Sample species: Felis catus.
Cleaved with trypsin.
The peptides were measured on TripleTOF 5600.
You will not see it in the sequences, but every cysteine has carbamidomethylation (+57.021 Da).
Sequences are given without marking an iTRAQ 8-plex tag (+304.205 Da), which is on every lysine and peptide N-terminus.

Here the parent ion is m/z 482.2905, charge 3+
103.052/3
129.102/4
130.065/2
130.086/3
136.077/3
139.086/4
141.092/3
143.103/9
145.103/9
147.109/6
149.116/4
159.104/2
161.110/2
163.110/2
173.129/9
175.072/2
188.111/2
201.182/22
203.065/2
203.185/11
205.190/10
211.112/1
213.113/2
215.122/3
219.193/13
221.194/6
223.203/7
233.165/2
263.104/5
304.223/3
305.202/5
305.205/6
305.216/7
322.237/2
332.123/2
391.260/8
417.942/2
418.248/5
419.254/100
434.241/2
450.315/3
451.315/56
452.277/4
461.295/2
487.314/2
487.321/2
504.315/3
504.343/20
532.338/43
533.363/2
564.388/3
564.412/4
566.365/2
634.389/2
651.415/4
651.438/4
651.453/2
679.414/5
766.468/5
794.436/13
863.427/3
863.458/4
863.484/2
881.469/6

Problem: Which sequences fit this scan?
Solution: NLFDSIK
Assignment confidence: 99%

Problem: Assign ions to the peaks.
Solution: 451.32 [y1]; 564.41 [y2]; 651.44 [y3]; 766.47 [y4]; 419.25 [b1]; 532.34 [b2]; 679.41 [b3]; 794.44 [b4]; 881.47 [b5]; 863.46 [b5-H2O]; 391.26 [a1]; 504.34 [a2]; 651.42 [a3]; 175.07 [int DS-CO]; 203.07 [int DS]; 263.10 [int FD]; 305.22 [cleaved tag]

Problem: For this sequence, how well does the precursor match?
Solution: The error is -3.5 ppm relative to the theoretical m/z of 482.2922.

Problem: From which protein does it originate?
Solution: Cytohesin 4 (CYTH4, A0ABI7ZAS2), residues 282 to 288.

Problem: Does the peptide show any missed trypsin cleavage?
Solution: Count: 0.

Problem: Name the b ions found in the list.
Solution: b1, b2, b3, b4 and b5.